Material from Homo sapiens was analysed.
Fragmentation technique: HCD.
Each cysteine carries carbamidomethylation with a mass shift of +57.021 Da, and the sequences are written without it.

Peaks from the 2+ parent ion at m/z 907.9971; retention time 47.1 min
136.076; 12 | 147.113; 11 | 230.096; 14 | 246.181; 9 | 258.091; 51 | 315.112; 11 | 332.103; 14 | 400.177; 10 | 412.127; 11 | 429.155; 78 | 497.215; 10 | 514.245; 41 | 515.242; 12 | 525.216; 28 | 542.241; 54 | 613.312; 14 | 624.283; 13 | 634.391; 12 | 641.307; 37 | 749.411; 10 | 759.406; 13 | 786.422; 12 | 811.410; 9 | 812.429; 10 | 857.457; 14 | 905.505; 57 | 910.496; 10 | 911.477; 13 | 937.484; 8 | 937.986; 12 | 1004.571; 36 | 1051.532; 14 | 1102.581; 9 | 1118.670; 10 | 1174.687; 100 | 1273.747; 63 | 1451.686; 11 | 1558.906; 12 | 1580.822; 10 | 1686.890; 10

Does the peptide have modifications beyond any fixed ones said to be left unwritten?
No, none to report.

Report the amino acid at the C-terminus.
Lysine, symbol K.

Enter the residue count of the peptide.
17 amino acid residues.

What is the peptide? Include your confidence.
PCGNIVGLVGVDQFLVK
Match probability: 99%
Alternatives: none

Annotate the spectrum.
y1 at 147.113, a2 at 230.096, y2 at 246.181, b2 at 258.091, b3 at 315.112, int CGN at 332.103, b4-NH3 at 412.127, b4 at 429.155, a5 at 514.245, b5-NH3 at 525.216, b5 at 542.241, a6 at 613.312, b6-NH3 at 624.283, y5 at 634.391, b6 at 641.307, y6 at 749.411, b8 at 811.410, y8 at 905.505, b9 at 910.496, y9 at 1004.571, y11 at 1174.687, y12 at 1273.747

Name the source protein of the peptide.
Elongation factor 2 (EEF2, P13639), residues 465 to 481.